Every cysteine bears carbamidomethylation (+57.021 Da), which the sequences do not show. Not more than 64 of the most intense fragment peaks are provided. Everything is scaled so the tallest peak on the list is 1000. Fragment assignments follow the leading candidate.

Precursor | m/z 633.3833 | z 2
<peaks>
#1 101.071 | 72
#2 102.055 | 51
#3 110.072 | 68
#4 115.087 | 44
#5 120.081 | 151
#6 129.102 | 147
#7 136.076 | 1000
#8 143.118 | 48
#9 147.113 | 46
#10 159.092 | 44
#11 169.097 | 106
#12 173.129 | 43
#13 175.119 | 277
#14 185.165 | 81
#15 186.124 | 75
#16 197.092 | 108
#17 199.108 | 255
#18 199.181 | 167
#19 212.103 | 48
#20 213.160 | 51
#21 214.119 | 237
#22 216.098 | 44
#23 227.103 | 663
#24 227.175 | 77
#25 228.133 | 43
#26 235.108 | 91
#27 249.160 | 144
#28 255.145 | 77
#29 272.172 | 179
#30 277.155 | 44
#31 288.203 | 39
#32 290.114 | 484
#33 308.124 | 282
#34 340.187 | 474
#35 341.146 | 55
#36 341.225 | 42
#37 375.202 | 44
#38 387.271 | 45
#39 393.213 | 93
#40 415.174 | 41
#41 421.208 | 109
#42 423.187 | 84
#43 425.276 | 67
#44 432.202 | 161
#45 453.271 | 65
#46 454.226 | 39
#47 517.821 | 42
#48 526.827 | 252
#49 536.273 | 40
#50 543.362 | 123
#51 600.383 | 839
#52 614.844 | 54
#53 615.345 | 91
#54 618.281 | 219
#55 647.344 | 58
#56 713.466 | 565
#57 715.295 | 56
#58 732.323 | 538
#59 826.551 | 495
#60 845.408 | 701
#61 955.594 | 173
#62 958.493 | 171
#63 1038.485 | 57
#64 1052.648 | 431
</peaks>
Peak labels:
y1 +R	175.119
y2 +I	288.203
y3 +V	387.271
y5 +GV	543.362
y6 +G	600.383
y7 +I	713.466
y8 +L	826.551
y9 +E	955.594
y10 +P	1052.648
y10^2	526.827
b2 +VN	214.119
y10-H2O^2	517.821
b2-NH3	197.092
b4-NH3	423.187
b5-NH3	536.273
a2	186.124
internal IGG	228.133
internal PEL	340.187
internal NPE	341.146
internal PELI	453.271
Imm-E	102.055
Ranking:
  VNPELIGGVVIR, 0.99
Chemical formula: C57H100N16O16
Calculated mass: 1264.7503 Da
Precursor error: +1.4 ppm
Measured neutral mass: 1264.752 Da
Order not fixed by the main ion series: V1-N2, G8-V9
Another precursor seems to contribute: GSYIINWCPR (2+, m/z 633.31): y2 272.172, b3 308.124, b4 421.208, y3 432.202, y4 618.281, y5 732.323, y6 845.408, y7 958.493

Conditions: Sample from Moorella thermoacetica ATCC 39073. Recorded for this sample: strain: ATCC 39073; material: spores; treatment: sporulation at 55 °C; medium: meat liver agar; extract: total spore protein extract. Protease: trypsin. Which instrument and fragmentation? Exactive Plus and HCD.